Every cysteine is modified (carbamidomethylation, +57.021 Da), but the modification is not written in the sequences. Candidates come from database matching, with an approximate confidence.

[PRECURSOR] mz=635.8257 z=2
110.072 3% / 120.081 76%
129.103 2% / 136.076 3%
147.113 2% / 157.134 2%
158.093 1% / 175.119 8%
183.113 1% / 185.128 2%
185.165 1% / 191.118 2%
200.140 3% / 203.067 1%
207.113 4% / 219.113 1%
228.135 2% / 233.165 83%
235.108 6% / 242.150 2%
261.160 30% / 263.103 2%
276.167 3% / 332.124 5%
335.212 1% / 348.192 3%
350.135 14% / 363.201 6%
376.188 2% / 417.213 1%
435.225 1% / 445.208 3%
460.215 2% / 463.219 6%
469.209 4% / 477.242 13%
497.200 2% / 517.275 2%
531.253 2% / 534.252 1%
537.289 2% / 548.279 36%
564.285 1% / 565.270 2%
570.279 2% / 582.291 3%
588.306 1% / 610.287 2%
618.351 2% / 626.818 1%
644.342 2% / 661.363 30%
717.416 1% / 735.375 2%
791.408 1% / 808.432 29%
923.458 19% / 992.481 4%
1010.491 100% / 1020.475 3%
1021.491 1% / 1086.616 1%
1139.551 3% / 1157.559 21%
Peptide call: IFSDFLANSTR
Est. probability: 99%
Close rivals: n/a
Chemical formula: C57H87N15O18
Monoisotopic mass: 1269.6354 Da
Precursor mass error: +1.2 ppm
Share of listed intensity explained: 92%
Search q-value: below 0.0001
Species: Photorhabdus laumondii
Observed mass: 1269.637 Da
Ions assigned:
110.072 3% <unassigned> / 120.081 76% <imm. F>
129.103 2% <unassigned> / 136.076 3% <unassigned>
147.113 2% <unassigned> / 157.134 2% <LA-CO internal>
158.093 1% <y1-NH3+> / 175.119 8% <y1+>
183.113 1% <unassigned> / 185.128 2% <LA internal>
185.165 1% <unassigned> / 191.118 2% <unassigned>
200.140 3% <unassigned> / 203.067 1% <SD internal>
207.113 4% <FS-CO internal> / 219.113 1% <unassigned>
228.135 2% <unassigned> / 233.165 83% <a2+>
235.108 6% <FS internal> / 242.150 2% <unassigned>
261.160 30% <b2+> / 263.103 2% <DF internal>
276.167 3% <y2+> / 332.124 5% <FSD-H2O internal>
335.212 1% <unassigned> / 348.192 3% <b3+>
350.135 14% <FSD internal> / 363.201 6% <y3+>
376.188 2% <DFL internal> / 417.213 1% <unassigned>
435.225 1% <a4+> / 445.208 3% <b4-H2O+>
460.215 2% <y4-NH3+> / 463.219 6% <b4+>
469.209 4% <unassigned> / 477.242 13% <y4+>
497.200 2% <FSDF internal> / 517.275 2% <unassigned>
531.253 2% <y5-NH3+> / 534.252 1% <unassigned>
537.289 2% <unassigned> / 548.279 36% <y5+>
564.285 1% <unassigned> / 565.270 2% <unassigned>
570.279 2% <y10-H2O++> / 582.291 3% <a5+>
588.306 1% <unassigned> / 610.287 2% <b5+>
618.351 2% <unassigned> / 626.818 1% <p-H2O++>
644.342 2% <y6-NH3+> / 661.363 30% <y6+>
717.416 1% <unassigned> / 735.375 2% <unassigned>
791.408 1% <y7-NH3+> / 808.432 29% <y7+>
923.458 19% <y8+> / 992.481 4% <y9-H2O+>
1010.491 100% <y9+> / 1020.475 3% <unassigned>
1021.491 1% <unassigned> / 1086.616 1% <unassigned>
1139.551 3% <y10-H2O+> / 1157.559 21% <y10+>

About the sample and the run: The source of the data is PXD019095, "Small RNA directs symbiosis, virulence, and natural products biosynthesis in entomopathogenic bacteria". The sample derives from Photorhabdus laumondii. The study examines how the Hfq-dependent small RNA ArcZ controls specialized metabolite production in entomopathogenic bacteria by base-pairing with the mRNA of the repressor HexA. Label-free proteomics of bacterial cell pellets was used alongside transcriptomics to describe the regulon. The digest was prepared with trypsin. Acquired on Q Exactive.